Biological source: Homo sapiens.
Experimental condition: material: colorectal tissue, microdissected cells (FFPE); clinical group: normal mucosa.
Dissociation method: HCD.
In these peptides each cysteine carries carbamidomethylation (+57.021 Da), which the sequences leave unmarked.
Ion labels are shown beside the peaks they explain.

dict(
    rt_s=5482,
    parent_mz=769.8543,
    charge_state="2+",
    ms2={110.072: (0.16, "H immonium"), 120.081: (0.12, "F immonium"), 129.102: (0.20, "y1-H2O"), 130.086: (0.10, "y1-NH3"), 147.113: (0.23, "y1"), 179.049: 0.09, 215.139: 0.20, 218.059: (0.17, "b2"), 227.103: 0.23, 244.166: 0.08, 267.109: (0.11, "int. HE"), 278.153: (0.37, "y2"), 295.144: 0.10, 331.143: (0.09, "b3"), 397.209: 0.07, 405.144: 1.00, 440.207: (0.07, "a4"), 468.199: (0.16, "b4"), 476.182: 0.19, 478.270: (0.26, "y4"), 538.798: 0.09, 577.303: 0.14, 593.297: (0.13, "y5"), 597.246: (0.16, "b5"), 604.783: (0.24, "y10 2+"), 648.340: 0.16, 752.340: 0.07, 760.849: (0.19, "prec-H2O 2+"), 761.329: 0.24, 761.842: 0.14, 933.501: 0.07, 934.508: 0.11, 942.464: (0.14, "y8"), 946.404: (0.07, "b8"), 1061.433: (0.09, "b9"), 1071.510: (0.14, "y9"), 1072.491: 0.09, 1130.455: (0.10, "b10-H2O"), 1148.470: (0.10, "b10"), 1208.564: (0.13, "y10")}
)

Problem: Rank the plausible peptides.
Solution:
1. CGIHETTFN(deam)SIMK - firm

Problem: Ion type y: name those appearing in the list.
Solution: y1, y2, y4, y5, y8, y9 and y10.

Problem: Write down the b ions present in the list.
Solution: b2, b3, b4, b5, b8, b9 and b10.

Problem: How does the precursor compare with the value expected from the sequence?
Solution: Referenced to the computed m/z of 769.8525, the error is +2.3 ppm.

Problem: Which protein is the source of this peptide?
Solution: Actin, cytoplasmic 2 (ACTG1, P63261), residues 272 to 284; number of other genes with the same peptide: 5.